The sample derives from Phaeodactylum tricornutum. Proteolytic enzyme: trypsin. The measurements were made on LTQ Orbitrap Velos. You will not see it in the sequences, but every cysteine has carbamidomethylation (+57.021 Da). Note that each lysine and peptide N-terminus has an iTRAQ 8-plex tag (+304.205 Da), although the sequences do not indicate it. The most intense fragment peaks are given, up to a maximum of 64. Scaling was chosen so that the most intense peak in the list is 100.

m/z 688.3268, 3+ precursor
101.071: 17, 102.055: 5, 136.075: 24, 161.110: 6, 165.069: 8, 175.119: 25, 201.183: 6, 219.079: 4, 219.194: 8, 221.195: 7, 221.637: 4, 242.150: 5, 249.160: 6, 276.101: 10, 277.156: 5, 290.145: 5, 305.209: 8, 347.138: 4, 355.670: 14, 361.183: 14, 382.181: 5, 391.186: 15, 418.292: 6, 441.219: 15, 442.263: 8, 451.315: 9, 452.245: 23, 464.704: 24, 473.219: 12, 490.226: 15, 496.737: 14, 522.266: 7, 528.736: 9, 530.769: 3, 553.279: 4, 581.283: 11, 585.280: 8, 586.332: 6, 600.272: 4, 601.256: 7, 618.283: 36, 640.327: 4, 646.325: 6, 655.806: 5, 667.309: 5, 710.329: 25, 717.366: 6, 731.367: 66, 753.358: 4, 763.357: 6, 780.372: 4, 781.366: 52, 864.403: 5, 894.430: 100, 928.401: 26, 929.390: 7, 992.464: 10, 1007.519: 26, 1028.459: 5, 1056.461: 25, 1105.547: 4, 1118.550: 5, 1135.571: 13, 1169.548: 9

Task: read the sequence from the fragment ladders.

Precursor: m/z 688.3268; charge: 3+; neutral mass: 2061.959 Da.

Beginning at water plus a proton (19.018), read the y ions from the C-terminus:
y1 175.119: +156.101 = R
y2 290.145: +115.026 = D
y3 361.183: +71.038 = A
y4 490.226: +129.043 = E
y5 618.283: +128.057 = Q
y6 731.367: +113.084 = L/I
y7 894.430: +163.063 = Y
y8 1007.519: +113.089 = L/I
y9 1135.571: +128.052 = Q
MH+ - last y ion: 927.39 = a gap, not read here

From a start of one proton (1.007), the b ions read from the N-terminal end:
b1 452.245: +451.238 = M(+15.99) with the terminal +304.21
b2 581.283: +129.038 = E
b3 710.329: +129.046 = E
b4 781.366: +71.037 = A
b5 928.401: +147.035 = M(+15.99)
b6 1056.461: +128.060 = Q
b7 1169.548: +113.087 = L/I

The peptide matched here is M(ox)EEAM(ox)QLYLQEADR; its mass is calculated as 2061.965 Da. The ladders do not distinguish L from I.

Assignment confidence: very strong
Annotation: {"imm(Q)": 101.071, "imm(E)": 102.055, "imm(Y)": 136.075, "y1": 175.119, "internal-AM(ox)": 219.079, "internal-QL": 242.150, "internal-LY-28": 249.160, "internal-M(ox)Q": 276.101, "internal-LY": 277.156, "y2": 290.145, "internal-AM(ox)Q": 347.138, "y3": 361.183, "b1": 452.245, "y4": 490.226, "b2": 581.283, "y5-18": 600.272, "y5-17": 601.256, "y5": 618.283, "b3": 710.329, "b4-64": 717.366, "y6": 731.367, "b4-18": 763.357, "b4": 781.366, "b5-64": 864.403, "y7": 894.430, "b5": 928.401, "b6-64": 992.464, "y8": 1007.519, "b6": 1056.461, "b7-64": 1105.547, "y9-17": 1118.550, "y9": 1135.571, "b7": 1169.548}